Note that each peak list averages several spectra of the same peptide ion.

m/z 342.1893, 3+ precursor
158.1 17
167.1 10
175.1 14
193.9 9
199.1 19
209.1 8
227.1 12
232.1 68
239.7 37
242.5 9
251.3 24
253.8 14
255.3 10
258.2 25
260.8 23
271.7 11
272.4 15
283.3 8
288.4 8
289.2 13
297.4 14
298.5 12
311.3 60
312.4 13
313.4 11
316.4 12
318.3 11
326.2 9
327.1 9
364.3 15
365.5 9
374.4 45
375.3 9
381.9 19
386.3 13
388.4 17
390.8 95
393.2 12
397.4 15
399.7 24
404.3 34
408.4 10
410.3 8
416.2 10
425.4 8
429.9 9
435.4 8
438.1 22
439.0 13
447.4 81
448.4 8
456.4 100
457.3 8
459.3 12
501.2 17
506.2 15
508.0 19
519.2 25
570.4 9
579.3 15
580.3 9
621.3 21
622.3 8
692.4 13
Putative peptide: ILHAADATGR, firm, 99%
Chemical formula: C43H73N15O14
Calculated monoisotopic mass: 1023.5461 Da
Intensity explained: 52%
Protein: L-aspartate oxidase (nadB, P10902)
Organism: Escherichia coli
Stretches of unproven order: none
Peak annotations: 158.1 y1-NH3, 175.1 y1, 199.1 a2, 209.1 b2-H2O, 227.1 b2, 232.1 y2, 253.8 b5++, 311.3 b6++, 364.3 b3, 390.8 y8-H2O++, 397.4 b8++, 399.7 y8++, 404.3 y4, 447.4 y9-H2O++, 456.4 y9++, 506.2 b5, 519.2 y5, 621.3 b6, 622.3 b6 isotope, 692.4 b7

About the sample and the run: Sample from Escherichia coli. Frag. method: CID. MS2 resolution: low (0.5 m/z tolerance).